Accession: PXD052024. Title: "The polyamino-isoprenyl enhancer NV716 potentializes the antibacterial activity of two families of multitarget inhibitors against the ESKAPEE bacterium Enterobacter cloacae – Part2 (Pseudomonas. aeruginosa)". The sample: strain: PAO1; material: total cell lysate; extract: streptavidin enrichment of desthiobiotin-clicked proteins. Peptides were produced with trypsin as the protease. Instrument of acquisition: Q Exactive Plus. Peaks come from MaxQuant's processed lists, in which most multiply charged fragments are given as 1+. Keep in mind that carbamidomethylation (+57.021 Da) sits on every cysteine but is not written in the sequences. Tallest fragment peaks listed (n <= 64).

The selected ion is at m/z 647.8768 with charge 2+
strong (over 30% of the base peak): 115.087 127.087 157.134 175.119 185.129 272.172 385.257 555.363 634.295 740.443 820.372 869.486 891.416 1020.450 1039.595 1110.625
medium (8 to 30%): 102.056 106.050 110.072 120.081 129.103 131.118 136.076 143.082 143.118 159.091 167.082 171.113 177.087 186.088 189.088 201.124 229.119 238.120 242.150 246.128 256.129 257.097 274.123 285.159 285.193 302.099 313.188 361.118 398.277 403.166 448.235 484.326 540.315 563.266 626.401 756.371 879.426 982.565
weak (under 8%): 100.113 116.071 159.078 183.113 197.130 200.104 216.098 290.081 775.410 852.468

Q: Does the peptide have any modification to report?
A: No.

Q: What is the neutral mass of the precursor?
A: (m/z − 1.00728) × 2 = 1293.739 Da.

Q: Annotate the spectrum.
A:
  175.119 y1 +R
  272.172 y2 +P
  385.257 y3 +L
  484.326 y4 +V
  555.363 y5 +A
  626.401 y6 +A
  740.443 y7 +N
  869.486 y8 +E
  982.565 y9 +L
  1039.595 y10 +G
  1110.625 y11 +A
  185.129 b2 +LA
  313.188 b4 +AG
  157.134 a2
  285.193 a4
  115.087 internal AA-CO
  143.082 internal AA
  143.118 internal GL-CO
  171.113 internal GL
  186.088 internal NA
  200.104 internal AAG
  242.150 internal AGL
  102.056 imm. E

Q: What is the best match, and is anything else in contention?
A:
1) LAAGLENAAVLPR (0.99)

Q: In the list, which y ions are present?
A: y1, y2, y3, y4, y5, y6, y7, y8, y9, y10 and y11.

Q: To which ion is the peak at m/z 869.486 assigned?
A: m/z 869.486 is assigned as y8, that is, the last 8 residues (ENAAVLPR), charge 1+.

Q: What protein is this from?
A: Lipopolysaccharide heptosyltransferase 1 (waaC, Q9HUF5), residues 228 to 240.

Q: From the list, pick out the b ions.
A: b2 and b4.